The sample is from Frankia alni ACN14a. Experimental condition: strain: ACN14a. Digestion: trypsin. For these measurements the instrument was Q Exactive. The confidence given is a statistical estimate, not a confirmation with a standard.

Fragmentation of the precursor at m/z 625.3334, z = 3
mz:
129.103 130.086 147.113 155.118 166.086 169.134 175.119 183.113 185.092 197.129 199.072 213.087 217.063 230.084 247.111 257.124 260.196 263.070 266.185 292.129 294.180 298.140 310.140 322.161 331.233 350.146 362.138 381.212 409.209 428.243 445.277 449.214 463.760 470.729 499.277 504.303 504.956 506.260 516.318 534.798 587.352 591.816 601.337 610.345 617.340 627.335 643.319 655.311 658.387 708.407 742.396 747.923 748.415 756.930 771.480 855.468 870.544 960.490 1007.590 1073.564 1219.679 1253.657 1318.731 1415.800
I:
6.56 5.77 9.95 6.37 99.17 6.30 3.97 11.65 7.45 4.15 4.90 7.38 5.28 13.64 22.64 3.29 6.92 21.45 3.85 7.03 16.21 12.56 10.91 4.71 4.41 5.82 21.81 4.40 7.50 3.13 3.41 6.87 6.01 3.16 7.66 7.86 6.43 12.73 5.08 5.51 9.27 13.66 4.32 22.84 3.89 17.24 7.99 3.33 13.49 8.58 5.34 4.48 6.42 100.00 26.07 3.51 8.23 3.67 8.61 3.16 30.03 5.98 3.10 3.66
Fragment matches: y15^2 = 756.930 | y12 = 1219.679 | y8 = 771.480 | y12^2 = 610.345 | b2 = 247.111 | b3 = 362.138 | internal M(ox)D = 263.070 | y6^2 = 294.180 | y7 = 658.387 | internal PPVPD = 506.260 | b3-64 = 298.140 | b2-64 = 183.113 | internal DPP = 310.140 | y1 = 147.113 | y6 = 587.352 | y10 = 1007.590 | y14^2 = 708.407 | y9 = 870.544 | internal PPVPDH = 643.319 | y10^2 = 504.303 | internal DPPV = 409.209 | internal DP-28 = 185.092 | internal DP = 213.087 | y2 = 260.196 | internal VPDH = 449.214 | y1-18 = 129.103 | y15^3 = 504.956 | y15-17^2 = 748.415 | internal PV-28 = 169.134 | internal PDH = 350.146 | y1-17 = 130.086 | y5 = 516.318 | y15-18^2 = 747.923 | y3 = 331.233 | y12-18^2 = 601.337 | internal PV = 197.129 | y14 = 1415.800 | y4 = 445.277 | b6 = 655.311 | internal AAN = 257.124 | y13 = 1318.731
Candidate sequences:
  VM(ox)DPPVPDHVLAAANALK (confidence 99%)
Chemical formula: C83H136N22O25S; Theoretical neutral mass: 1872.9768 Da; Mass error: +0.9 ppm; Explained intensity: 68%; Backbone bonds with an ion: 15 of 17; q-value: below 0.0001; Source protein: Adrenodoxin reductase (FRAAL2849, Q0RLW0); Measured neutral mass: 1872.978 Da; Residues whose order the peaks leave open: V1-M2, P7-D8